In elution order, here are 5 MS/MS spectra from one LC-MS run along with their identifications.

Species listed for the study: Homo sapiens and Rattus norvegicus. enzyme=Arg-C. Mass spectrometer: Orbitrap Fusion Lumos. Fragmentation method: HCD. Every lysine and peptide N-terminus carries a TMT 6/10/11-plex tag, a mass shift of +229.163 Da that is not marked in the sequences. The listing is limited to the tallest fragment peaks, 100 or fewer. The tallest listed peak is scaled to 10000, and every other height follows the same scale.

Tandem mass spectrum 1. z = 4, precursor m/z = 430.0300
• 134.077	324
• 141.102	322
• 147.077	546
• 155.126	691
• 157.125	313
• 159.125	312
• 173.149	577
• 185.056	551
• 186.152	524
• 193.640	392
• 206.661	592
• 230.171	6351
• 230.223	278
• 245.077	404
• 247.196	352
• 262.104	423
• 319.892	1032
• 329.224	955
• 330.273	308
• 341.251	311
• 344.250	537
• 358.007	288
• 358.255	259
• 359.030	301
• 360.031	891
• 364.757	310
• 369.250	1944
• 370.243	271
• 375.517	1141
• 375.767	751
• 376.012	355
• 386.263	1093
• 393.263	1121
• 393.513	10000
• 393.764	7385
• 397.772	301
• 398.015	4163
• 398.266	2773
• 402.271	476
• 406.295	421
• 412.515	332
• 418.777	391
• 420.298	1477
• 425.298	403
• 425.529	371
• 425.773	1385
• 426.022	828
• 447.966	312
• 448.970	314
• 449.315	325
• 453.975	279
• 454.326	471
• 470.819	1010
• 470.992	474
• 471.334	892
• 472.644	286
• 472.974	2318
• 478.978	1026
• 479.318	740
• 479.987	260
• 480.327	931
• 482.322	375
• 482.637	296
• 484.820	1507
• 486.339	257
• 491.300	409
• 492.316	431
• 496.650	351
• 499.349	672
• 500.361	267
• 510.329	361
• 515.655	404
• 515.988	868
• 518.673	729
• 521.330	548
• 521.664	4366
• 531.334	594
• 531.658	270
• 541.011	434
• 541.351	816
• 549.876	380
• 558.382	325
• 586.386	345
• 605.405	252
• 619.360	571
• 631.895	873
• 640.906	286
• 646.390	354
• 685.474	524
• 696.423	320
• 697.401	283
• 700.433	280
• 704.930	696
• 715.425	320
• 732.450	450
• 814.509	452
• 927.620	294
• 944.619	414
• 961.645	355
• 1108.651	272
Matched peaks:
* 147.077 = y1
* 262.104 = y2
* 619.360 = y3
* 732.450 = y4
* 193.640 = b1(2+)
* 329.224 = b4(3+)
* 549.876 = b5(2+)
* 245.077 = y2-NH3
* 715.425 = y4-NH3
* 420.298 = b3-NH3(2+)
* 484.820 = b4-NH3(2+)
* 425.529 = p-H2O(4+)
* 425.773 = p-NH3(4+)
* 230.171 = intact tag
* 426.022 = p-NH3(4+)+i
Possible sequences: {"RLKELKDQ": "strong"}

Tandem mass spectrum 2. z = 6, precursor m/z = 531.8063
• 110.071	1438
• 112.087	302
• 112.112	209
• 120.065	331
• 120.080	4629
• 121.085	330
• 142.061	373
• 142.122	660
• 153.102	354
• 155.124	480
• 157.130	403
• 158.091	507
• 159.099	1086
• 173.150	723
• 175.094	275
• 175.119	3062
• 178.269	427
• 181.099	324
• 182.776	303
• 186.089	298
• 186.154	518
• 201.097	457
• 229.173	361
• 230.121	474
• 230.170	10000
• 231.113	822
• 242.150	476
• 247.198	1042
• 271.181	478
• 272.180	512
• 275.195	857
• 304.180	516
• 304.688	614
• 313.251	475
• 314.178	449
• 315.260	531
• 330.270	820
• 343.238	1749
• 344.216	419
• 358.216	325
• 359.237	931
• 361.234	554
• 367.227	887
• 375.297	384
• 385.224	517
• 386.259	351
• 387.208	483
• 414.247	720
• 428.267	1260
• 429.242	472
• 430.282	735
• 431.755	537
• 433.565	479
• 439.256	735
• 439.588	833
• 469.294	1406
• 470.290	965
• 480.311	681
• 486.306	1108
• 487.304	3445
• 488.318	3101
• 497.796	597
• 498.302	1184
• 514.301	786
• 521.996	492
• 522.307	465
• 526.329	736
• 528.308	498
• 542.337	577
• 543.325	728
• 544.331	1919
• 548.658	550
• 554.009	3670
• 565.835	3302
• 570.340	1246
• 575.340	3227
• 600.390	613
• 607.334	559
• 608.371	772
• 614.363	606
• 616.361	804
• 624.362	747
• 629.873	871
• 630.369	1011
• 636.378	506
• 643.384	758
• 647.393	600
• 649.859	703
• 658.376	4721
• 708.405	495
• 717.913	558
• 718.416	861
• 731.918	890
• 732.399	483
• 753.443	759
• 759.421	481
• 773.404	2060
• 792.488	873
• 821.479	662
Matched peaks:
* 175.119 = y1
* 624.362 = y5
* 469.294 = y8(2+)
* 497.796 = y9(2+)
* 575.340 = y13(3+)
* 430.282 = b2
* 487.304 = b3
* 544.331 = b4
* 658.376 = b5
* 773.404 = b6
* 565.835 = b7(2+)
* 629.873 = b8(2+)
* 731.918 = b10(2+)
* 158.091 = y1-NH3
* 470.290 = y4-NH3
* 607.334 = y5-NH3
* 304.180 = y5-NH3(2+)
* 708.405 = y6-NH3
* 821.479 = y7-NH3
* 526.329 = b4-H2O
* 649.859 = b9-NH3(2+)
* 315.260 = a1
* 110.071 = imm(H)
* 112.087 = imm(R-NH3)
* 120.080 = imm(F)
* 230.170 = intact tag
* 121.085 = imm(F)+i
Possible sequences: {"ISGGNDKQGFPM(ox)KQGVLTHGRVR": "very strong"}

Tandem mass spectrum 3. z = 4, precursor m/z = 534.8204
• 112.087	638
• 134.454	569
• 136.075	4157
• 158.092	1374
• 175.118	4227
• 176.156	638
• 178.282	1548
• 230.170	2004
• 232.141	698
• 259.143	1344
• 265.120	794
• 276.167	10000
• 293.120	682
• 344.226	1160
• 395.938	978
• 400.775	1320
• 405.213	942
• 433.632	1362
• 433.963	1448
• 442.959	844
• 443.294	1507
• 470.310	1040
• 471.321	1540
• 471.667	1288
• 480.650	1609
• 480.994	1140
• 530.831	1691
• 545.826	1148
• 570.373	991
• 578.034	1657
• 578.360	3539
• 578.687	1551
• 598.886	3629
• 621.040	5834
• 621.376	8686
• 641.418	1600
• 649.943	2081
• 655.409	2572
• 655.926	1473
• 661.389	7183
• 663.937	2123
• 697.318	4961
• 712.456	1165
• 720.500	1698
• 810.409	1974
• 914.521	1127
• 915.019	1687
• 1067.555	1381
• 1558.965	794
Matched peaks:
* 175.118 = y1
* 276.167 = y2
* 405.213 = y3
* 697.318 = y5
* 810.409 = y6
* 1067.555 = y9
* 400.775 = b4(2+)
* 663.937 = b9(2+)
* 442.959 = b9(3+)
* 480.650 = b10(3+)
* 621.040 = b13(3+)
* 158.092 = y1-NH3
* 259.143 = y2-NH3
* 470.310 = b5-NH3(2+)
* 570.373 = b7-NH3(2+)
* 598.886 = b8-NH3(2+)
* 112.087 = imm(R-NH3)
* 136.075 = imm(Y)
* 230.170 = intact tag
* 621.376 = b13(3+)+i
Possible sequences: {"GGVKRISGLIYEETR": "very strong"}

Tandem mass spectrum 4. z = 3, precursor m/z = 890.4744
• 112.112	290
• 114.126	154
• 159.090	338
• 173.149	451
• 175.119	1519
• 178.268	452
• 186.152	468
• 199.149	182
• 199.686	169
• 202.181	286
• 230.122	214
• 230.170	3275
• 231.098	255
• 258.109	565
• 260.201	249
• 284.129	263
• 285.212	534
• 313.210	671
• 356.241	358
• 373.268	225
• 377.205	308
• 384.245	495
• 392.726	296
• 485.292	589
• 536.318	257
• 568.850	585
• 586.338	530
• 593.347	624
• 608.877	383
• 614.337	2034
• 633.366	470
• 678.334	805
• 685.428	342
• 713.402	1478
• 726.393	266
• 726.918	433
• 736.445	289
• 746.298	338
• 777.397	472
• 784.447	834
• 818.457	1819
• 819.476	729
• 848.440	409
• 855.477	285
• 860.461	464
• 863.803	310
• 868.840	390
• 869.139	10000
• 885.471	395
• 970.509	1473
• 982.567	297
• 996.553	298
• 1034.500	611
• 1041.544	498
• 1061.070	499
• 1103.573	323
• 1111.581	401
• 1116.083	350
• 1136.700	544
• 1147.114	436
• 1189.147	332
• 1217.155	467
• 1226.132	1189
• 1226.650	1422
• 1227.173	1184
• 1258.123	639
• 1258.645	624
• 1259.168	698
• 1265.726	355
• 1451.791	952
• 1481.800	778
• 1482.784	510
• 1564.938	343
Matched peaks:
* 175.119 = y1
* 536.318 = y4
* 593.347 = y5
* 1136.700 = y7
* 568.850 = y7(2+)
* 1265.726 = y8
* 633.366 = y8(2+)
* 1451.791 = y10
* 726.393 = y10(2+)
* 818.457 = y12(2+)
* 996.553 = y16(2+)
* 1061.070 = y17(2+)
* 1111.581 = y18(2+)
* 1147.114 = y19(2+)
* 377.205 = b1
* 678.334 = b4
* 777.397 = b5
* 848.440 = b6
* 1034.500 = b8
* 384.245 = b2-CH4SO
* 485.292 = b3-CH4SO
* 614.337 = b4-CH4SO
* 713.402 = b5-CH4SO
* 784.447 = b6-CH4SO
* 855.477 = b7-CH4SO
* 970.509 = b8-CH4SO
* 1041.544 = b9-CH4SO
* 869.139 = p-CH4SO(3+)
* 258.109 = AAD internal
* 159.090 = imm(W)
* 230.170 = intact tag
Possible sequences: {"M(ox)ATEVAADALGEEWKGYVVR": "very strong"}

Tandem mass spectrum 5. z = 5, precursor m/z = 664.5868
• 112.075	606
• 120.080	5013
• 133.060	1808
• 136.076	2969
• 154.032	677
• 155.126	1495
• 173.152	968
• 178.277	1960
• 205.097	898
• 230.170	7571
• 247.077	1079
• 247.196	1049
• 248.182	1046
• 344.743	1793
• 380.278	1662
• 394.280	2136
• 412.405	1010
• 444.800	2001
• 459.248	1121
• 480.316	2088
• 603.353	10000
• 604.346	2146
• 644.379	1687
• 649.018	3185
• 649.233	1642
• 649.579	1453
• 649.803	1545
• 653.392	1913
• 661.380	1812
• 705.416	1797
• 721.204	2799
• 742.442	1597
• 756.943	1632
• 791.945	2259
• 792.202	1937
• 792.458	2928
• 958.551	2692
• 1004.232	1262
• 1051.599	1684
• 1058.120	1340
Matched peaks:
* 133.060 = y2
* 958.551 = y15(2+)
* 705.416 = y17(3+)
* 344.743 = b2(2+)
* 394.280 = b3(2+)
* 444.800 = b4(2+)
* 480.316 = b5(2+)
* 603.353 = b7(2+)
* 644.379 = b8-NH3(2+)
* 120.080 = imm(F)
* 136.076 = imm(Y)
* 230.170 = intact tag
Possible sequences: {"KTVTAMDVVYALKRQGRTLYGFGG": "strong"}